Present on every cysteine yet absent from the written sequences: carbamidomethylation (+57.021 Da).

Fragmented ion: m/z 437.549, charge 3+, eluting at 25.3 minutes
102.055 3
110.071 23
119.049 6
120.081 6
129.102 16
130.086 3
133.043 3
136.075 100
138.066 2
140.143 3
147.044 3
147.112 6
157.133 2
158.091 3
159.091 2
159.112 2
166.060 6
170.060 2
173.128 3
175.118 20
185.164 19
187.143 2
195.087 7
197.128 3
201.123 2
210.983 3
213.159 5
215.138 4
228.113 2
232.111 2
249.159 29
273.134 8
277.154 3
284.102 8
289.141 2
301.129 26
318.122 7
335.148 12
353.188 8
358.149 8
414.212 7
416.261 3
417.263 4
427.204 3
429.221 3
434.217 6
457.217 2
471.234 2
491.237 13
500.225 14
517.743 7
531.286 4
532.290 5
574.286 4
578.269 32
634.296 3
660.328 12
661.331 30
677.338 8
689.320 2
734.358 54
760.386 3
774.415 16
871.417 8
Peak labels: 175.118 y1 +R | 335.148 y2 +C | 434.217 y3 +V | 491.237 y4 +G | 578.269 y5 +S | 677.338 y6 +V | 734.358 y7 +G | 871.417 y8 +H | 517.743 y9++ +Y | 574.286 y10++ +I | 277.154 b2 +YI | 289.141 b4++ +YH | 634.296 b5 +G | 158.091 y1-NH3 | 318.122 y2-NH3 | 427.204 y8-H2O++ | 249.159 a2 | 195.087 int HG | 273.134 int YH-CO | 301.129 int YH | 358.149 int YHG | 414.212 int IYH | 457.217 int YHGV | 471.234 int IYHG | 110.071 immonium H | 133.043 immonium C(cam) | 136.075 immonium Y
Match: YIYHGVSGVCR, 99%
PTMs: only the fixed ones
Elemental formula: C58H87N17O16S
Monoisotopic mass: 1309.6237 Da
Bonds covered: 10 of 10
Specificity: one end was not made by the enzyme

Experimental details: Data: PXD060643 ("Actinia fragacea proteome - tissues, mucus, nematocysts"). Organism of origin: Actinia fragacea. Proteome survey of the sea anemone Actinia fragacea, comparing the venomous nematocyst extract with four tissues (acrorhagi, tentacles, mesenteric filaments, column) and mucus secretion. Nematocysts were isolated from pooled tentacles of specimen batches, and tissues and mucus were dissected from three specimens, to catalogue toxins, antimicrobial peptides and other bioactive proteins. Protease for the digest: trypsin. The instrument in this experiment was Q Exactive HF.